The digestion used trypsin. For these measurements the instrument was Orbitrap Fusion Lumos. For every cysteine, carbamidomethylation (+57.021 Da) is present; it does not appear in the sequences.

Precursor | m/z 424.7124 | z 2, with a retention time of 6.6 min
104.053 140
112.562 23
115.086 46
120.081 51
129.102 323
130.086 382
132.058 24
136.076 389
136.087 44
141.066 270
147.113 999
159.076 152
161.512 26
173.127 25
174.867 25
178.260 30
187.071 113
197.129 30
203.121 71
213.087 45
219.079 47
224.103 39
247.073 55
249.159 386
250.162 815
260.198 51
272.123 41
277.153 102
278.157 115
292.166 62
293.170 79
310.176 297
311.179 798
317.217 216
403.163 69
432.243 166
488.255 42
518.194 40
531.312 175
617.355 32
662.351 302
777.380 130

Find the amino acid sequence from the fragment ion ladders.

Precursor: m/z 424.7124; charge: 2+; neutral mass: 847.410 Da.

The y-ion series, read from the C-terminus, with a start of 19.018 (water plus a proton):
y1 147.113: +128.095 = K
y2 260.198: +113.085 = L/I
y3 317.217: +57.019 = G
y4 432.243: +115.026 = D
y5 531.312: +99.069 = V
y6 662.351: +131.039 = M
y7 777.380: +115.029 = D
From the final y ion to the whole peptide (MH+): 71.04 = A

The peptide assignment is ADMVDGIK, for which the calculated mass is 847.411 Da. The mass differences alone cannot distinguish L from I.

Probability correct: 0.99
What each peak is: y1 (147.113) | y2 (260.198) | y3 (317.217) | y4 (432.243) | y5 (531.312) | y6 (662.351) | y7 (777.380) | b2 (187.071) | y1-H2O (129.102) | y1-NH3 (130.086) | a2 (159.076) | VDG internal (272.123) | MVDG internal (403.163) | M immonium (104.053)